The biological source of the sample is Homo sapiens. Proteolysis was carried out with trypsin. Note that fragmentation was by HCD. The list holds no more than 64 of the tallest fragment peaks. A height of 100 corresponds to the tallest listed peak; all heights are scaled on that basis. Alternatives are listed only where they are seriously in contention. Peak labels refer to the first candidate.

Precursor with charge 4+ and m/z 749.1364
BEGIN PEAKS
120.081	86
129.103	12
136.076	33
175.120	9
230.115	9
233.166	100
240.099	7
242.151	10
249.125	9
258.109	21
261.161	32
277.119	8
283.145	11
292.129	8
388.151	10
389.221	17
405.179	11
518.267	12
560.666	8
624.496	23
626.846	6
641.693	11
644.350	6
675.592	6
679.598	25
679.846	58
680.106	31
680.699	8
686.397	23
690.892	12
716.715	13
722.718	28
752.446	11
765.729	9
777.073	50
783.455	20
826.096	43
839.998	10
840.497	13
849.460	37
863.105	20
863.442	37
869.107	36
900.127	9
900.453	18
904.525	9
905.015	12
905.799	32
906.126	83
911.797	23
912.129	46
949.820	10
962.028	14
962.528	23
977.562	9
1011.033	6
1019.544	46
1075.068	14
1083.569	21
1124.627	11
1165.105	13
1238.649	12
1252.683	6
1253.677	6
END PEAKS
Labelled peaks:
120.081: imm F
136.076: imm Y
175.120: y1
230.115: int. QE-CO
233.166: a2
240.099: int. QE-H2O
242.151: int. LQ
249.125: int. EF-CO
258.109: int. QE
261.161: b2
277.119: int. EF
292.129: int. YQ
389.221: b3
405.179: int. QEF
518.267: b4
626.846: y10²⁺
641.693: y16³⁺
686.397: y6
690.892: y11²⁺
722.718: y18³⁺
777.073: y19³⁺
783.455: y13²⁺
826.096: y20³⁺
839.998: y14²⁺
840.497: y14²⁺ iso1
849.460: y7
869.107: y21³⁺
904.525: y15²⁺
911.797: y22³⁺
912.129: y22³⁺ iso1
962.028: y16²⁺
962.528: y16²⁺ iso1
977.562: y8
1011.033: y17-NH3²⁺
1019.544: y17²⁺
1075.068: y18-NH3²⁺
1083.569: y18²⁺
1124.627: y9
1165.105: y19²⁺
1238.649: y20²⁺
1252.683: y10
1253.677: y10 iso1
ID: FLQEFYQDDELGKKQFKYGNQLVR
Confidence: 0.99
Other contenders: none close
Modifications: none
Elemental formula: C138H205N35O40
Calculated monoisotopic mass: 2992.5083 Da
Explained intensity: 67%
Backbone bonds with an ion: 17 of 23
Observed mass: 2992.516 Da